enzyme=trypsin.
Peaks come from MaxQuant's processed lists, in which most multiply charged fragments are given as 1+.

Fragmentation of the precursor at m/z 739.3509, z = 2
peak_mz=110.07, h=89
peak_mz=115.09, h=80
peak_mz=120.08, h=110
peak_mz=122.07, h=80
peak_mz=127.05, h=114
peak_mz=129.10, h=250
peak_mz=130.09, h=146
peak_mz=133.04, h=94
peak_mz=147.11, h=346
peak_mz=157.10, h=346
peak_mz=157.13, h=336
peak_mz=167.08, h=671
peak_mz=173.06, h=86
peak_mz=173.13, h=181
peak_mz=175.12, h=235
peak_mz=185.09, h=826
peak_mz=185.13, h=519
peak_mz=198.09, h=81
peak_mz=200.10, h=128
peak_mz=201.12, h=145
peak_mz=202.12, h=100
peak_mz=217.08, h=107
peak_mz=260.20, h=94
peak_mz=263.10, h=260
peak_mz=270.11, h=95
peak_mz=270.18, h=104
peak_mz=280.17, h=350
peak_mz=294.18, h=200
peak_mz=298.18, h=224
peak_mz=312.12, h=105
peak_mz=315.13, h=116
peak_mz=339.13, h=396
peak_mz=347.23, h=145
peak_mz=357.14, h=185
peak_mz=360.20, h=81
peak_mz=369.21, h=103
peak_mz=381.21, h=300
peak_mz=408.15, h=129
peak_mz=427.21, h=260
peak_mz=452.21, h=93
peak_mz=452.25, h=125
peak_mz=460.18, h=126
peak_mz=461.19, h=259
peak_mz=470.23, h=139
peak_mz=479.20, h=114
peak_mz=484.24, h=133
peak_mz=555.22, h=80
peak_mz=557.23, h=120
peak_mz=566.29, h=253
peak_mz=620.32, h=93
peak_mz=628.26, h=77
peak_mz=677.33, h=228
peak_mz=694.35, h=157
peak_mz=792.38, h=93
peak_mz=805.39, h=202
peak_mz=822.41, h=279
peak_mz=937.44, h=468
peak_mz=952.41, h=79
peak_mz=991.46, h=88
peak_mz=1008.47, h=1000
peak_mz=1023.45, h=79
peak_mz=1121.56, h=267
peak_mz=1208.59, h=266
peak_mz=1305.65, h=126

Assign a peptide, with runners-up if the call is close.
GDPSIADQQNASFK [0.99]

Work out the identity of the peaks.
immonium F 120.08
y1-H2O 129.10
y1-NH3 130.09
y1 147.11
int(PS-CO) 157.10
int(IA-CO) 157.13
int(PS-H2O) 167.08
b2 173.06
int(SI-CO) 173.13
int(PS) 185.09
int(IA) 185.13
int(SI) 201.12
b3 270.11
int(PSI-H2O) 280.17
y2 294.18
int(PSI) 298.18
int(ADQ) 315.13
b4-H2O 339.13
b4 357.14
int(PSIA) 369.21
y3 381.21
y4 452.25
b5 470.23
int(PSIAD) 484.24
y5 566.29
y6 694.35
y7-NH3 805.39
y7 822.41
y8 937.44
y9-NH3 991.46
y9 1008.47
y10 1121.56
y11 1208.59
y12 1305.65